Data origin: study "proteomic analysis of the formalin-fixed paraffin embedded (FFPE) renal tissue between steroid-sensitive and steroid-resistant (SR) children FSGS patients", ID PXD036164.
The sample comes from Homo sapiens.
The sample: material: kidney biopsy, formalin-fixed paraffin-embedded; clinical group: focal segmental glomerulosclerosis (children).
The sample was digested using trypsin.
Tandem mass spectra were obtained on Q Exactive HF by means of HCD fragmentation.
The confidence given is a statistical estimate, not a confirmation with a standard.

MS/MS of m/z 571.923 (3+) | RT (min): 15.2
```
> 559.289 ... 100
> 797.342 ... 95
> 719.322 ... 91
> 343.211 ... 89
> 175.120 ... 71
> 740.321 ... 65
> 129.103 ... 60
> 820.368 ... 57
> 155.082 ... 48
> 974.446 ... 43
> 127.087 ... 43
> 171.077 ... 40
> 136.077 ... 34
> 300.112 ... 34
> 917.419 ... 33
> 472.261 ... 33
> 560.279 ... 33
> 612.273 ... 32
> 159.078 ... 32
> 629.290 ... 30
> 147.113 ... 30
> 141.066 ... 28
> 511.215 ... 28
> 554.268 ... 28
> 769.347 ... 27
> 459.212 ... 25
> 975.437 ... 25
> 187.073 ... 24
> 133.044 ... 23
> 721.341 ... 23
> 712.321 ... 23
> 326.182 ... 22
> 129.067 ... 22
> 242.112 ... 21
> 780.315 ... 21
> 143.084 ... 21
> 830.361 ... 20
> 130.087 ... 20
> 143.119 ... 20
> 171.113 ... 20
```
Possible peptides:
1) C[Pyro-carbamidomethyl]RPNTQGPTC[Carbamidomethyl]SEPAR, probability 75%
2) other, probability 25%
Assignments:
* 559.289 = y(5)
* 797.342 = b(7)
* 719.322 = y(6)
* 343.211 = y(3)
* 175.120 = y(1)
* 740.321 = b(6)
* 820.368 = y(7)
* 155.082 = int GP
* 974.446 = y(9)
* 127.087 = int GP-CO
* 300.112 = b(2)
* 917.419 = y(8)
* 472.261 = y(4)
* 511.215 = b(4)
* 769.347 = a(7)
* 459.212 = y(8)²⁺
* 133.044 = imm(C(cam))
* 712.321 = a(6)
* 326.182 = y(3)-NH3
* 780.315 = b(7)-NH3